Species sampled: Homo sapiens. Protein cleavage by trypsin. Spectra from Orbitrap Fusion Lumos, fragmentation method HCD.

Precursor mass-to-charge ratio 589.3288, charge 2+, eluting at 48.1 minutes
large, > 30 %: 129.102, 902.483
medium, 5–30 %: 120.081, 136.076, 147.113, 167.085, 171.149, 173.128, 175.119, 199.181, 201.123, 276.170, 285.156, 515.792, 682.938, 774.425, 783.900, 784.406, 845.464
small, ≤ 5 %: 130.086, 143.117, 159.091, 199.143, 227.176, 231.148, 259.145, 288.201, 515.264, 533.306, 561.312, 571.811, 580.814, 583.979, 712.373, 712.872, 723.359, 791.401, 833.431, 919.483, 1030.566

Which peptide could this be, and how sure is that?
FKGAWSNVLR, probability 99%

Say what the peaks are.
902.48 y8, 515.79 y9²⁺, 120.08 imm(F), 774.43 y6, 276.17 b2, 175.12 y1, 845.46 y7, 159.09 imm(W), 288.20 y2, 580.81 prec-NH3²⁺, 259.15 b2-NH3

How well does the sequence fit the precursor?
Compared with the calculated m/z (589.3275), the error amounts to +2.3 ppm.